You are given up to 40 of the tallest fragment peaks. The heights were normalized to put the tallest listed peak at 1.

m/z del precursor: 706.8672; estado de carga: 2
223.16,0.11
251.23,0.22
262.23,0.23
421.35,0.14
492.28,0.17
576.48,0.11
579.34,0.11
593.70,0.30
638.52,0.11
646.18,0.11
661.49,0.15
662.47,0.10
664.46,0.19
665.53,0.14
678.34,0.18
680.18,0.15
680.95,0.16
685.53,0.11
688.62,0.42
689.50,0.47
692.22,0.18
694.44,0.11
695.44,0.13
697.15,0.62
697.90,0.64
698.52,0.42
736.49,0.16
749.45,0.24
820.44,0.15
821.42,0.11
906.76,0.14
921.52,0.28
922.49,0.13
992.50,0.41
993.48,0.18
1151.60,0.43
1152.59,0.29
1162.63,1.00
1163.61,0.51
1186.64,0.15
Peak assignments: 262.23 -> y2 +SR, 579.34 -> y5 +MAD, 749.45 -> y7 +GL, 820.44 -> y8 +A, 921.52 -> y9 +T, 992.50 -> y10 +A, 1162.63 -> y12 +GI, 638.52 -> y13²⁺ +I, 251.23 -> b2 +HI, 421.35 -> b4 +GI, 492.28 -> b5 +A, 664.46 -> b7 +TA, 1151.60 -> b12, 576.48 -> b12²⁺, 223.16 -> a2, 697.90 -> precursor-H2O²⁺, 821.42 -> y8+i, 922.49 -> y9+i, 993.48 -> y10+i, 1152.59 -> b12+i, 1163.61 -> y12+i
Candidate peptides: {"HIGIATAGLMADSR": "high, 99%"}
Mods: none
Elemental formula: C59H101N19O19S
Explained intensity: 58%
Bonds covered: 8 of 13
Neutral mass: 1411.720 Da

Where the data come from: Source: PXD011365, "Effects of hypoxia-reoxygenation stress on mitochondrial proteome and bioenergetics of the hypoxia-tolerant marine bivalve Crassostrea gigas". The origin of the sample is Magallana gigas. Sample details: material: gill mitochondria; extract: phosphoprotein-enriched mitochondrial proteins. Proteins were digested with trypsin. Fragments were measured at unit resolution, so match them within 0.5 m/z.